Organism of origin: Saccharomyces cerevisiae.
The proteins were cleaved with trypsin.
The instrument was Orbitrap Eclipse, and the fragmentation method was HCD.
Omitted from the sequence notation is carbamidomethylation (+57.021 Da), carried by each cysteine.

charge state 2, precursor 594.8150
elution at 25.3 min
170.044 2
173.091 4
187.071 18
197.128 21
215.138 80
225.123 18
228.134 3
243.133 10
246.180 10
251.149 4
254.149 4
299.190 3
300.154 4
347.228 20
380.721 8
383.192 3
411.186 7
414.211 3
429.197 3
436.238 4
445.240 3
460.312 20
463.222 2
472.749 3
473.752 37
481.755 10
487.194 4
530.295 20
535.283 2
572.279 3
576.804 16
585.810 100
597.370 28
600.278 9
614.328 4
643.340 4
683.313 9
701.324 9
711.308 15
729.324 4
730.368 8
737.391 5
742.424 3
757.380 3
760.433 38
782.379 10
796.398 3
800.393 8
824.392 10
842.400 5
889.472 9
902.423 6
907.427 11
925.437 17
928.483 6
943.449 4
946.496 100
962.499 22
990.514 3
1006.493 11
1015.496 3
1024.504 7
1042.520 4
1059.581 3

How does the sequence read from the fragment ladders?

The precursor appears at m/z 594.8150 with charge 2+; its neutral mass is 1187.615 Da.

The y ions, taken from the C-terminus, build up from water plus a proton (19.018):
y2 246.180: +227.162 = a gap (could be K + V, in either order)
y3 347.228: +101.048 = T
y4 460.312: +113.084 = L/I
y5 597.370: +137.058 = H
y6 760.433: +163.063 = Y
y7 889.472: +129.039 = E
y8 946.496: +57.024 = G
y9 1059.581: +113.085 = L/I
Spacing between the final y ion and MH+: 129.04 = E

b ions in order from the N-terminus, measured from a proton (1.007):
b2 243.133: +242.126 = a gap (could be E + L/I, or K + N, in either order)
b3 300.154: +57.021 = G
b4 429.197: +129.043 = E
b6 729.324: +300.127 = a gap (could be H + Y, or N + W, in either order)
b7 842.400: +113.076 = L/I
b8 943.449: +101.049 = T
b9 1042.520: +99.071 = V
Step from the last b ion to MH+ less water: 128.09 = K

ELGEYHLTVK matches; calculated mass 1187.619 Da. The ladders do not distinguish L from I.

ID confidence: 99%
Explained peaks: 187.07 int GE, 215.14 a2, 225.12 b2-H2O, 243.13 b2, 246.18 y2, 251.15 int HL, 299.19 y5²⁺, 300.15 b3, 347.23 y3, 380.72 y6²⁺, 411.19 b4-H2O, 414.21 int YHL, 429.20 b4, 436.24 y7-H2O²⁺, 445.24 y7²⁺, 460.31 y4, 463.22 b8-H2O²⁺, 473.75 y8²⁺, 487.19 int GEYH, 530.30 y9²⁺, 585.81 precursor-H2O²⁺, 597.37 y5, 701.32 a6, 711.31 b6-H2O, 729.32 b6, 742.42 y6-H2O, 760.43 y6, 824.39 b7-H2O, 842.40 b7, 889.47 y7, 925.44 b8-H2O, 928.48 y8-H2O, 943.45 b8, 946.50 y8, 1024.50 b9-H2O, 1042.52 b9, 1059.58 y9